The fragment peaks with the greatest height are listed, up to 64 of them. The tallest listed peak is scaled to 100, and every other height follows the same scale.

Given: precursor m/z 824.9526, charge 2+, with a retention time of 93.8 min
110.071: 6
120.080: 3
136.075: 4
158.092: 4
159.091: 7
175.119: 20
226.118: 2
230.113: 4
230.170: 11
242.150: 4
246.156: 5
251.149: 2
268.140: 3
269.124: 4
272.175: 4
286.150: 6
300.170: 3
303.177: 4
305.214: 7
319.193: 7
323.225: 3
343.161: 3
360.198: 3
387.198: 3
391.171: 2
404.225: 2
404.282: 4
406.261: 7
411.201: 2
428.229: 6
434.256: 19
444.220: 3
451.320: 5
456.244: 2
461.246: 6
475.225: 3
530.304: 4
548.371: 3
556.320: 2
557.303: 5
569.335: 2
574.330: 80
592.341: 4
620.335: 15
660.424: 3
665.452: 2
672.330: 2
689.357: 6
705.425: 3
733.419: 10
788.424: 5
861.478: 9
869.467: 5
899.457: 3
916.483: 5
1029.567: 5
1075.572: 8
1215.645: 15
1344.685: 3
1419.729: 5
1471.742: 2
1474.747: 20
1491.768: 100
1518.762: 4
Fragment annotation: 175.119 [y1 +R] | 303.177 [y2 +Q] | 404.225 [y3 +T] | 461.246 [y4 +G] | 574.330 [y5 +L] | 689.357 [y6 +D] | 788.424 [y7 +V] | 916.483 [y8 +Q] | 1029.567 [y9 +L] | 1215.645 [y10 +W] | 434.256 [b1 +(tmtpro)-E] | 620.335 [b2 +W] | 733.419 [b3 +L] | 861.478 [b4 +Q] | 1075.572 [b6 +VD] | 158.092 [y1-NH3] | 286.150 [y2-NH3] | 387.198 [y3-NH3] | 444.220 [y4-NH3] | 556.320 [y5-H2O] | 557.303 [y5-NH3] | 672.330 [y6-NH3] | 899.457 [y8-NH3] | 406.261 [a1] | 592.341 [a2] | 705.425 [a3] | 230.113 [int(TQ)] | 242.150 [int(LQ)] | 272.175 [int(WL-CO)] | 300.170 [int(WL)] | 343.161 [int(QVD)] | 428.229 [int(WLQ)] | 456.244 [int(LQVD)] | 159.091 [Imm-W] | 305.214 [whole tag]
Best hit: (tmtpro)-EWLQVDLGTQR
Est. probability: 99%
Close rivals: none close
Formula: C67[13C]7H118N18[15N]2O22; Theoretical neutral mass: 1647.8905 Da; Explained intensity: 56%; Protein match: Lactadherin (Mfge8, P21956); Species: Mus musculus

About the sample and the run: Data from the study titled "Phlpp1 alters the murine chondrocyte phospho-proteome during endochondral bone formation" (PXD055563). The material is from Mus musculus. The sample: material: chondrocytes; extract: total protein (unenriched); fraction: 07. The enzyme used for digestion was trypsin. The mass spectrometer was Orbitrap Fusion Lumos.